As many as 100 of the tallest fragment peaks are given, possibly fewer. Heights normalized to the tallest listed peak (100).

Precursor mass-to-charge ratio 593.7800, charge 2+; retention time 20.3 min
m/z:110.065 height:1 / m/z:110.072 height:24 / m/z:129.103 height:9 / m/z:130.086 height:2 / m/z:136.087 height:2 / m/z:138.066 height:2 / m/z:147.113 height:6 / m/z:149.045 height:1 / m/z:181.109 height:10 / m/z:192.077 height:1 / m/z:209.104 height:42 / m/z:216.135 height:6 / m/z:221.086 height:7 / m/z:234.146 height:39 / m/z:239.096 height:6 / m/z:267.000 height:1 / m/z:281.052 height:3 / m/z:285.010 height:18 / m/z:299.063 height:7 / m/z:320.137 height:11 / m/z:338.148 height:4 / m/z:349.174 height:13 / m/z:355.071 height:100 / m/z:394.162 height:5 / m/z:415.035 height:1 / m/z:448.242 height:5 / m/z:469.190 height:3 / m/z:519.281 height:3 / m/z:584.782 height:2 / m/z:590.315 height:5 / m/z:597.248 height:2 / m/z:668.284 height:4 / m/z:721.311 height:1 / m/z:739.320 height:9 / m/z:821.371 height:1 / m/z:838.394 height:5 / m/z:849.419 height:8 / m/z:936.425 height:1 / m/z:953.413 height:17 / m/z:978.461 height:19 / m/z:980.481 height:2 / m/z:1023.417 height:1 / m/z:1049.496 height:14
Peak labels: 147.113: y(1) +K, 234.146: y(2) +S, 349.174: y(3) +D, 448.242: y(4) +V, 519.281: y(5) +A, 590.315: y(6) +A, 849.419: y(8) +MQ, 978.461: y(9) +E, 1049.496: y(10) +A, 209.104: b(2) +HA, 338.148: b(3) +E, 469.190: b(4) +M, 597.248: b(5) +Q, 668.284: b(6) +A, 739.320: b(7) +A, 838.394: b(8) +V, 953.413: b(9) +D, 129.103: y(1)-H2O, 130.086: y(1)-NH3, 216.135: y(2)-H2O, 320.137: b(3)-H2O, 721.311: b(7)-H2O, 821.371: b(8)-NH3, 1023.417: b(10)-NH3, 181.109: a(2), 584.782: parent-H2O²⁺, 110.072: imm. H
Proposed sequence: HAEMQAAVDSK, 99%
Chemical formula: C48H79N15O18S; Theoretical neutral mass: 1185.5448 Da; Precursor error: +0.5 ppm; Intensity explained: 63%; Cleavages seen: 10 of 10; Source protein: Disabled homolog 2-interacting protein (DAB2IP, Q5VWQ8); Residues: 1117-1127; Organism: Homo sapiens; Observed mass: 1185.545 Da

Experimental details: The sample analysed here came from Homo sapiens. The spectra were recorded with HCD fragmentation.